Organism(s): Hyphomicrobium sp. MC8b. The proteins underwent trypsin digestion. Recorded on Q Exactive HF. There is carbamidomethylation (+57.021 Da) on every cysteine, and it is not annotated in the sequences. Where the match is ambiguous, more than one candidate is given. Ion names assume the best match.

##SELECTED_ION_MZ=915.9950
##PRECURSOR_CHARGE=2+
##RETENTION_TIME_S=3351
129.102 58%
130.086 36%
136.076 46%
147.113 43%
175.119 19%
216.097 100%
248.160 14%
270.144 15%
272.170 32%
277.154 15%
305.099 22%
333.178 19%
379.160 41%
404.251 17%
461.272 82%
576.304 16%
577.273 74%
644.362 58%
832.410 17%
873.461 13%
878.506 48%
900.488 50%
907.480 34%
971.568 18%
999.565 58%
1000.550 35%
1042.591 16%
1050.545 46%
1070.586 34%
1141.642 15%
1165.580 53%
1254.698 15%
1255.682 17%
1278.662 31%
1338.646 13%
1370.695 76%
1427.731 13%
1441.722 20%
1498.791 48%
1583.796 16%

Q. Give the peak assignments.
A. y5 = 461.272, b13 = 1370.695, b5 = 577.273, b9 = 999.565, y1-H2O = 129.102, b8 = 900.488, y1 = 147.113, y1-NH3 = 130.086, b10 = 1070.586, precursor-NH3^2 = 907.480, a9 = 971.568, b12 = 1255.682, y4 = 404.251, y9 = 832.410, y6 = 576.304, b16 = 1583.796, y13 = 1254.698, b11 = 1141.642, y2 = 248.160, b14 = 1427.731

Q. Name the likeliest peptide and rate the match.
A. TGFRDPILVAANDGVGTK
ID confidence: very likely
Other candidates: -
Further peaks fit a co-eluting peptide: SSITYIDGDKGELLYR/2 at m/z 915.47, with y1 = 175.119, y7 = 878.506, y10 = 1165.580, y11 = 1278.662, y12 = 1441.722